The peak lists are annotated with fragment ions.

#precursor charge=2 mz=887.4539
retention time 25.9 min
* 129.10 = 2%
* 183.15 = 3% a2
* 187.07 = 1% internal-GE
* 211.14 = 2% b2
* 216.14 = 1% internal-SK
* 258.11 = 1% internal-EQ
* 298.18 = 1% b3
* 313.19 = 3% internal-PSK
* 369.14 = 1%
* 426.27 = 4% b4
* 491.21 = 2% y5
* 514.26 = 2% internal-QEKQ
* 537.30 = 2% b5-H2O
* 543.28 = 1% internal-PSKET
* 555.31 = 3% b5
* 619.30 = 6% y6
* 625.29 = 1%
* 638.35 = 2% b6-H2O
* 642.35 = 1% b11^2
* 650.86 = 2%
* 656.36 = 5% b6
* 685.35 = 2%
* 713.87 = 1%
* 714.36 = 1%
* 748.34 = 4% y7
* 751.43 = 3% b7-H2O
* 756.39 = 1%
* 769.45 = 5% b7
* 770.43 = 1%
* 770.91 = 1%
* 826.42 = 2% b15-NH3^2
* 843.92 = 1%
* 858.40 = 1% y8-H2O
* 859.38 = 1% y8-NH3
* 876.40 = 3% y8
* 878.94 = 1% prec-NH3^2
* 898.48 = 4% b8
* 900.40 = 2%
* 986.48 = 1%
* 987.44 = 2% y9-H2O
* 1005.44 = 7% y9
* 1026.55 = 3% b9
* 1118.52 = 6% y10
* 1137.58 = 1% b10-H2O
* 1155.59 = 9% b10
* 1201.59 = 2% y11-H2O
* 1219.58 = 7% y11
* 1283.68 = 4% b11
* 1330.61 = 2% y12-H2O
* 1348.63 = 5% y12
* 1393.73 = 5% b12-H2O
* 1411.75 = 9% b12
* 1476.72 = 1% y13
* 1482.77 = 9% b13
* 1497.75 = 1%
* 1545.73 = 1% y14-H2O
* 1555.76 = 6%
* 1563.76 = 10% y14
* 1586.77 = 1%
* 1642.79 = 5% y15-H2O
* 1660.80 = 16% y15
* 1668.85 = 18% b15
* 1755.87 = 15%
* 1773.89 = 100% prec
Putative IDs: {"LPSKETIEQEKQAGES": "99%"}
Monoisotopic mass: 1772.8792 Da | Precursor mass error: +7.9 ppm | Source protein: Thymosin beta-4 (TMSB4X, P62328) | Protein's organism: Homo sapiens | Observed mass: 1772.893 Da

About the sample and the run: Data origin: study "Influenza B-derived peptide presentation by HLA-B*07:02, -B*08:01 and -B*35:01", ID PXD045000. The sample was obtained from Homo sapiens. Sample details: strain: C1R.B*35:01; material: B-lymphoblastoid cells; genotype: transfected with HLA-B*35:01; treatment: uninfected; extract: HLA class I peptides immunopurified with W6/32 antibody; fraction: pool 8. No enzymatic digestion preceded the measurement of these peptides. For these measurements the instrument was Q Exactive.